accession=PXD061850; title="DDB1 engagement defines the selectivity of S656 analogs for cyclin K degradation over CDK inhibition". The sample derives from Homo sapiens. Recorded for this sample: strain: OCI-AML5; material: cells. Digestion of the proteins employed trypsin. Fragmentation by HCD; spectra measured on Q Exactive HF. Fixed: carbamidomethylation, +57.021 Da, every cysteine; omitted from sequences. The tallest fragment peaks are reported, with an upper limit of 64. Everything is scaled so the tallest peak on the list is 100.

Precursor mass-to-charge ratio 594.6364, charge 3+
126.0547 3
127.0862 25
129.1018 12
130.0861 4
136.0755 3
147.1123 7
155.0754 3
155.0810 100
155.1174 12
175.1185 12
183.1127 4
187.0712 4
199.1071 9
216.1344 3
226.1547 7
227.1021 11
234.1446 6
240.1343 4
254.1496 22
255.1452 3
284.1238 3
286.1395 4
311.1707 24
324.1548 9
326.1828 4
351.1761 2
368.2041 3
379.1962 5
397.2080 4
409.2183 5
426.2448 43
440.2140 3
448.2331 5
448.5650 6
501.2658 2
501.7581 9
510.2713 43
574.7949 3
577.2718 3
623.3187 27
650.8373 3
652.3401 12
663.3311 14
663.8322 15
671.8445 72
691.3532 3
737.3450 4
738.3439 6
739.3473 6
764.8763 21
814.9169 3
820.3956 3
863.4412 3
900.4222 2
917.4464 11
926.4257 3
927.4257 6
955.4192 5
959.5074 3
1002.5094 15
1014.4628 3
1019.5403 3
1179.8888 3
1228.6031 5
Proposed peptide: (+26)-AGVGEPPEPGGRPEPGPR [90%]
Calculated mass: 1780.8856 Da; Intensity explained: 77%; Bonds covered: 10 of 17; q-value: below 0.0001; Organism: Homo sapiens; Precursor neutral mass: 1780.887 Da
Ions assigned:
127.0862 a2
155.0810 b2
175.1185 y1
187.0712 internal-GE
199.1071 internal-EP-CO
226.1547 a3
227.1021 internal-EP
254.1496 b3
255.1452 y2-NH3
284.1238 internal-GEP
286.1395 internal-VGE
311.1707 b4
324.1548 internal-EPP
368.2041 internal-PGGR
409.2183 y4-NH3
426.2448 y4
440.2140 b5
501.2658 y10-H2O^2
501.7581 y10-NH3^2
510.2713 y10^2
574.7949 y11^2
623.3187 y12^2
652.3401 y6
663.3311 y13-NH3^2
663.8322 y13-NH3^2 isotope
671.8445 y13^2
764.8763 y15^2
1002.5094 y10-NH3
1019.5403 y10
1228.6031 y12-NH3